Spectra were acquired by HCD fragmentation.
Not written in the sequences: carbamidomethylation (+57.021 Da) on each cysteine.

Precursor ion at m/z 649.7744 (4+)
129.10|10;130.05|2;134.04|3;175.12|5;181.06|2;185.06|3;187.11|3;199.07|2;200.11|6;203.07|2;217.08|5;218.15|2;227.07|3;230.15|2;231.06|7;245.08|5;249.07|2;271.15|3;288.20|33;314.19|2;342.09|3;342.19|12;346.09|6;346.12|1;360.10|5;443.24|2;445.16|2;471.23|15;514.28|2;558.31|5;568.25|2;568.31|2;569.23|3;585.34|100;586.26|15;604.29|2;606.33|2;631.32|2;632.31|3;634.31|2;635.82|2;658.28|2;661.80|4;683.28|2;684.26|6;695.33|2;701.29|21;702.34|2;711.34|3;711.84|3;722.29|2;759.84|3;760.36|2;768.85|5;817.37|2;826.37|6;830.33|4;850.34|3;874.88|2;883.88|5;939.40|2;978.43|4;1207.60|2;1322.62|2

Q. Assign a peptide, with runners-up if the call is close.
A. [Carbamyl]-RAAEDDEDDDVDTKKQKTDEDD, probability 99%

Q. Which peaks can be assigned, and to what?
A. y(1) at 134.04, y(2) at 249.07, y(6) at 722.29, y(7) at 850.34, y(8) at 978.43, y(10)²⁺ at 604.29, y(11) at 1322.62, y(11)²⁺ at 661.80, y(12)²⁺ at 711.34, y(13)²⁺ at 768.85, y(14)²⁺ at 826.37, y(15)²⁺ at 883.88, b(1) at 200.11, b(2) at 271.15, b(3) at 342.19, b(4) at 471.23, b(5) at 586.26, b(6) at 701.29, b(7) at 830.33, y(2)-H2O at 231.06, y(3)-H2O at 360.10, y(12)-H2O²⁺ at 702.34, y(13)-H2O²⁺ at 759.84, y(14)-H2O²⁺ at 817.37, y(15)-H2O²⁺ at 874.88, y(16)-H2O²⁺ at 939.40, b(5)-H2O at 568.25, b(5)-NH3 at 569.23, b(6)-H2O at 683.28, b(6)-NH3 at 684.26, a(3) at 314.19, a(4) at 443.24, internal-DT-H2O at 199.07, internal-DT at 217.08, internal-ED-H2O at 227.07, internal-TK at 230.15, internal-ED at 245.08, internal-DDD at 346.09, internal-TDE at 346.12, internal-DDDV at 445.16, y(12)²⁺+i at 711.84

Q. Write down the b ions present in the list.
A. b1, b2, b3, b4, b5, b6 and b7.

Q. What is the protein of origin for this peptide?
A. Prothymosin alpha (PTMA, P06454), residues 90 to 111.